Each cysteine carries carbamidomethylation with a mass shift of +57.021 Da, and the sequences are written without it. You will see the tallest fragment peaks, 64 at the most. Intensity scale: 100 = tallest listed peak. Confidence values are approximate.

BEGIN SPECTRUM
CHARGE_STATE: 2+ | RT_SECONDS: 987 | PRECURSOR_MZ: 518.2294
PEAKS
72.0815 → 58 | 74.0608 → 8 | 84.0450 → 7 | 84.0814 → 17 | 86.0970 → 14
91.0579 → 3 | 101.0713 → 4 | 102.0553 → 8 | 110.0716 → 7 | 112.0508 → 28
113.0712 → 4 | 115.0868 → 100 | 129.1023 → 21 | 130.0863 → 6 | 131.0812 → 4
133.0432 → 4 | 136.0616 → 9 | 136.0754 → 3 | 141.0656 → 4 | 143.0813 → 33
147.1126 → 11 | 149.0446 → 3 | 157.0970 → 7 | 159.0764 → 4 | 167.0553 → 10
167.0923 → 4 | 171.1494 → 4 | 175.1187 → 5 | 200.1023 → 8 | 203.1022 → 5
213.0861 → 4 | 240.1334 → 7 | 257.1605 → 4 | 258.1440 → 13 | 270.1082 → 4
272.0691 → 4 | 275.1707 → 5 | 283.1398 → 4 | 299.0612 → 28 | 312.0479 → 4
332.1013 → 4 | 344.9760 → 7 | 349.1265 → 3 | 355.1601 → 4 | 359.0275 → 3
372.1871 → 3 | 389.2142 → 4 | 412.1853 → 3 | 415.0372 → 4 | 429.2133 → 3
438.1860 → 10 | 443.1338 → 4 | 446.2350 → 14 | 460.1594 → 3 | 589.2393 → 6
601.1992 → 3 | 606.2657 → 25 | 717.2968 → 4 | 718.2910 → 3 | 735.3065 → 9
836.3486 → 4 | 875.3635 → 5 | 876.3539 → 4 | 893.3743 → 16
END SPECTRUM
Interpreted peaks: 72.0815 (imm. V) | 74.0608 (imm. T) | 84.0450 (imm. E-H2O) | 84.0814 (imm. K-NH3) | 101.0713 (imm. Q) | 102.0553 (imm. E) | 115.0868 (a1) | 129.1023 (y1-H2O) | 130.0863 (y1-NH3) | 131.0812 (internal-GT-CO) | 133.0432 (imm. C(cam)) | 141.0656 (internal-GT-H2O) | 143.0813 (b1) | 147.1126 (y1) | 159.0764 (internal-GT) | 200.1023 (b2) | 257.1605 (y2-H2O) | 258.1440 (y2-NH3) | 275.1707 (y2) | 283.1398 (b3-H2O) | 332.1013 (internal-CGN) | 372.1871 (y3-NH3) | 389.2142 (y3) | 412.1853 (b4-H2O) | 438.1860 (y8-H2O²⁺) | 446.2350 (y4) | 460.1594 (internal-CGNQ) | 589.2393 (y5-NH3) | 606.2657 (y5) | 717.2968 (y6-H2O) | 735.3065 (y6) | 836.3486 (y7) | 875.3635 (y8-H2O) | 876.3539 (y8-NH3) | 893.3743 (y8)
Ranking:
  (carb)-VGTECGNQK: 0.99
Modifications: carbamylation on the N-terminus; Precursor error: -0.8 ppm; Share of listed intensity explained: 70%; Bonds covered: 8 of 8; Source protein: Filamin-A (FLNA, P21333); Protein positions: 570-578

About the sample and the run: Derived from Homo sapiens. Sample conditions: material: lung tissue; clinical group: lung squamous cell carcinoma tumor; method: label-free LC-MS/MS, Q Exactive, basic reversed-phase fractionation; fraction: bRPLC fraction 06. Protease used: trypsin. These are HCD spectra.